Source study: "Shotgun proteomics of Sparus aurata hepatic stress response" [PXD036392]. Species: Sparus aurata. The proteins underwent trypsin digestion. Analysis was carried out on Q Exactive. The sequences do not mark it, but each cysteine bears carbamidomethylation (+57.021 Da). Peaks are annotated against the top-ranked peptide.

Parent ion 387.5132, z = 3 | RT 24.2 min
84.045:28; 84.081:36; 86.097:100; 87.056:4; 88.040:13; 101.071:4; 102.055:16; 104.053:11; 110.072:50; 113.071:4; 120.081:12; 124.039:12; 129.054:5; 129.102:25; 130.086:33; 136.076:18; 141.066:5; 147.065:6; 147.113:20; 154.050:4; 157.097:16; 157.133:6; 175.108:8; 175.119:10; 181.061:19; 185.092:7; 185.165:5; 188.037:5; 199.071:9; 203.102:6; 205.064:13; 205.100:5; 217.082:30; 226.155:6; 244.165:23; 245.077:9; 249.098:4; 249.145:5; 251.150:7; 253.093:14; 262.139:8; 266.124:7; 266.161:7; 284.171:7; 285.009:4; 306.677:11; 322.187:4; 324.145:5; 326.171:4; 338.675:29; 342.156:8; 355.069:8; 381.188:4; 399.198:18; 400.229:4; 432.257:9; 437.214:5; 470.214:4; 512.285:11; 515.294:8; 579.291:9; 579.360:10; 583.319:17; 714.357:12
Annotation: y1 +K (147.113), y2 +D (262.139), y3 +H (399.198), y4 +L (512.285), y5 +A (583.319), y6 +M (714.357), b2 +DE (245.077), y1-H2O (129.102), y1-NH3 (130.086), y3-H2O (381.188), a1 (88.040), a2 (217.082), internal TT-CO (175.108), internal TT-H2O (185.092), internal TT (203.102), internal LH (251.150), internal HD (253.093), internal ALH (322.187), internal ALHD (437.214), Imm-E-H2O (84.045), Imm-K-NH3 (84.081), Imm-L/I (86.097), Imm-E (102.055), Imm-M (104.053), Imm-H (110.072)
Best match: DETTMALHDK (99%)
Molecular formula: C47H77N13O19S; Cleavages seen: 7 of 9; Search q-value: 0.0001; Residues whose order the peaks leave open: D1-E2